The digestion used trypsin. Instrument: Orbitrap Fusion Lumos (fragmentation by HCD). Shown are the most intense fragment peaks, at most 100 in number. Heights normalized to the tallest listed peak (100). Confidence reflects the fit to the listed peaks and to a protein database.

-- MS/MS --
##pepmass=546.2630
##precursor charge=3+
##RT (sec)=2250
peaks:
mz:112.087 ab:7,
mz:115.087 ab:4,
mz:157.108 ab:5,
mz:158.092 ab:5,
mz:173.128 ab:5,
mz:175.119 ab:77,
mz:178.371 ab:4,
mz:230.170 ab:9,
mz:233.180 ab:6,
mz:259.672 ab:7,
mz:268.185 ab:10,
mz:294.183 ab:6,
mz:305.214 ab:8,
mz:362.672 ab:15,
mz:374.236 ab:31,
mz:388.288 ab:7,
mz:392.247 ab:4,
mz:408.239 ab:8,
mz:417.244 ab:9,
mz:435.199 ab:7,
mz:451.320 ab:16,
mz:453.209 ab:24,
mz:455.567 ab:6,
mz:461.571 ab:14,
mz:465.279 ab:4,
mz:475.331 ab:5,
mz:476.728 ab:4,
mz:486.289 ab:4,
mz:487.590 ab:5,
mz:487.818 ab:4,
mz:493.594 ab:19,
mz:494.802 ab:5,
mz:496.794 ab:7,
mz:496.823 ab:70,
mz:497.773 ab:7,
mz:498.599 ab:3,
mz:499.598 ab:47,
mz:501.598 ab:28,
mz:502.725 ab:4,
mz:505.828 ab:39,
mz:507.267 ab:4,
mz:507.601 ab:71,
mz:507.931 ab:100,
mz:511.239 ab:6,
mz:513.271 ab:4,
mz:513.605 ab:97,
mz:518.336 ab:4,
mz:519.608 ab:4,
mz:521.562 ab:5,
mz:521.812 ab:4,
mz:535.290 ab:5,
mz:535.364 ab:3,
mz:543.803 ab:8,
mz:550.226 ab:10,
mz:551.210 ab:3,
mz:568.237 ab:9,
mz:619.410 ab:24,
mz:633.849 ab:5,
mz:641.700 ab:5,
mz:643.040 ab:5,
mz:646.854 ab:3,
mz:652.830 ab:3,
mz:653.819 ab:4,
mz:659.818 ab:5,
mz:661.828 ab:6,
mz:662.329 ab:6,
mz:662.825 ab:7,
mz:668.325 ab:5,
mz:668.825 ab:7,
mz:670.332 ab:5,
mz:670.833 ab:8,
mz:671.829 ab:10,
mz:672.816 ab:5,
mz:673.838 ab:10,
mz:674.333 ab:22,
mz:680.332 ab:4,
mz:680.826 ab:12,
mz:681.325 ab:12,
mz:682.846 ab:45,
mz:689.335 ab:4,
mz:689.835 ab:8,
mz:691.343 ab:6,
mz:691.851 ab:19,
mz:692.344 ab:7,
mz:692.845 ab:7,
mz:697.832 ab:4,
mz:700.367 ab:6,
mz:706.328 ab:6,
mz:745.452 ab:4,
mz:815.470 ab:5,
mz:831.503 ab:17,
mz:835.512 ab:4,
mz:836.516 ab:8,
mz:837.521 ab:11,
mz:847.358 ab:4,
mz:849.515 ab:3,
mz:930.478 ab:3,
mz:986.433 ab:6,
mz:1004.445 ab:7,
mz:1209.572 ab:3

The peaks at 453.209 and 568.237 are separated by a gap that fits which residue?
The match is aspartate (D): gap 115.028, residue mass 115.027.

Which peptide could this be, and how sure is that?
[+304.2071]-GRS[+79.9663]IDRDYDR
Reliability: near certain
Competing matches: n/a

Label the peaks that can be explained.
175.12 is y1 | 453.21 is y3 | 568.24 is y4 | 362.67 is y5^2 | 476.73 is y7^2 | 518.34 is b2 | 259.67 is b2^2 | 157.11 is y1-H2O | 158.09 is y1-NH3 | 435.20 is y3-H2O | 550.23 is y4-H2O | 551.21 is y4-NH3 | 706.33 is y5-H2O | 511.24 is y8-H3PO4^2 | 294.18 is b3-H3PO4^2 | 815.47 is b5-H3PO4 | 408.24 is b5-H3PO4^2 | 486.29 is b6-H3PO4^2 | 543.80 is b7-H3PO4^2 | 682.85 is b9-H3PO4^2 | 513.61 is parent-H3PO4^3 | 112.09 is imm R-NH3 | 305.21 is tag ion

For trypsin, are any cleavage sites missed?
2 in total, after R2 and R6.

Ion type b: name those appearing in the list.
b2.

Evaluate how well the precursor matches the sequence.
Using the theoretical m/z of 546.2636, one obtains an error of -1.2 ppm.

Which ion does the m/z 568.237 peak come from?
The ion y4 accounts for m/z 568.237: the last 4 residues (DYDR), charge 1+.